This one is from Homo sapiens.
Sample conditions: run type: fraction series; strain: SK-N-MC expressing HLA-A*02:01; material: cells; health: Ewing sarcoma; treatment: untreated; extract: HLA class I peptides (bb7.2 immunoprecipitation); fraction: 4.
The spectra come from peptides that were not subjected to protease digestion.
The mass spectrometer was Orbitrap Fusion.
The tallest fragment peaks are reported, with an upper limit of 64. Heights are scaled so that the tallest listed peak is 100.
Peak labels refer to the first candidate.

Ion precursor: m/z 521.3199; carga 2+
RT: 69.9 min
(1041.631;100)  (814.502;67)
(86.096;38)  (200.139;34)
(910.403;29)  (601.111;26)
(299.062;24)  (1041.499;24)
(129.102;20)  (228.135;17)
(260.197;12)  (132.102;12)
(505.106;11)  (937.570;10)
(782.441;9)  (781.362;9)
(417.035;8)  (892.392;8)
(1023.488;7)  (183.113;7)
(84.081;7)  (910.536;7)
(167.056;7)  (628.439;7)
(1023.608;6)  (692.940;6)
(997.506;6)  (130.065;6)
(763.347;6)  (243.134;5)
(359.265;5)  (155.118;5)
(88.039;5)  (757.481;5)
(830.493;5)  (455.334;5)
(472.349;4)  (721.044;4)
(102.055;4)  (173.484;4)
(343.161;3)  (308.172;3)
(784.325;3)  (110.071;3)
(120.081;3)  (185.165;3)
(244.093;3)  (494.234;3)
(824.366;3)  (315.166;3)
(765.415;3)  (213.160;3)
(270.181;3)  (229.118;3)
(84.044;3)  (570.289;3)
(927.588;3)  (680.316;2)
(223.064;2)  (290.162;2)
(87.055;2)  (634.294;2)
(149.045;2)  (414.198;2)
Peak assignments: y1 +I 132.102, y2 +K 260.197, y3 +V 359.265, y4 +I 472.349, y6 +GV 628.439, y7 +E 757.481, y8 +G 814.502, y9 +L 927.588, b2 +NL 228.135, b4 +GE 414.198, b6 +GV 570.289, b8 +IV 782.441, b9 +K 910.536, b8-17 765.415, a1 87.055, a2 200.139, precursor 1041.631, int(GEG) 244.093, int(GVI) 270.181, int(GEGV) 343.161, immonium E-18 84.044, immonium K-17 84.081, immonium L/I 86.096, immonium E 102.055
Candidate sequences:
  NLGEGVIVKI, 0.99
Formula: C47H84N12O14; Mass error: +2.2 ppm; Matched intensity: 55%; Bonds covered: 8 of 9; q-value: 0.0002